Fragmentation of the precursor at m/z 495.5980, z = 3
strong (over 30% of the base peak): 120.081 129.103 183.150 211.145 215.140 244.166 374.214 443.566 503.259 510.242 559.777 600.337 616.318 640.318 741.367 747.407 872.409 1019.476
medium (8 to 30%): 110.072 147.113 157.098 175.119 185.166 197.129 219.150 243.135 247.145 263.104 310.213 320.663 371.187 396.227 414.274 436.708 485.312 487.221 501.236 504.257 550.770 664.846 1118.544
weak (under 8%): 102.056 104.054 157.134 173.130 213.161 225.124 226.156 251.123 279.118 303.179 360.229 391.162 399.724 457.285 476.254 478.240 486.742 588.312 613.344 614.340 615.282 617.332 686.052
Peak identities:
* 559.777 = y10++
* 510.242 = y9++
* 129.103 = a2
* 183.150 = internal-PL-CO
* 120.081 = immonium F
* 443.566 = y12+++
* 211.145 = internal-PL
* 616.318 = y11++
* 741.367 = y7
* 1019.476 = y9
* 872.409 = y8
* 640.318 = y6
* 503.259 = y5
* 374.214 = y4
* 436.708 = y8++
* 664.846 = y12++
* 197.129 = internal-VP
* 371.187 = y7++
* 320.663 = y6++
* 310.213 = internal-VPL
* 110.072 = immonium H
* 1118.544 = y10
* 157.098 = b2
* 185.166 = internal-LV-CO
* 247.145 = internal-VF
* 219.150 = internal-VF-CO
* 501.236 = y9-H2O++
* 550.770 = y10-H2O++
* 175.119 = y1
* 303.179 = y3
* 226.156 = a3
* 457.285 = internal-PLVF
* 213.161 = internal-LV
* 102.056 = immonium E
* 251.123 = internal-FM-CO
* 360.229 = internal-LVF
* 104.054 = immonium M
* 279.118 = internal-FM
Likeliest peptide: GVPLVFMTHEAGAR (confidence 0.99)
Calculated mass: 1483.7606 Da
Share of listed intensity explained: 75%
Cleavages seen: 11 of 13
Source protein: Homoserine dehydrogenase (hom, Q72DN9)
Precursor neutral mass: 1483.772 Da
Likely co-fragmented peptide: ELFDAGLPK (2+), giving y1 147.113, b2 243.135, y2 244.166, y4 414.274, y5 485.312, y6 600.337, y7 747.407

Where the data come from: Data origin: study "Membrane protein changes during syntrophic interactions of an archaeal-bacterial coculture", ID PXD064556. Species in the dataset: Nitratidesulfovibrio vulgaris str. Hildenborough and Methanococcus maripaludis S2. Recorded for this sample: material: whole cells; medium: CCMA medium, anaerobic, 37 °C; time: stationary phase. Protein cleavage by trypsin. Fragmentation by HCD; spectra measured on Orbitrap Exploris 480.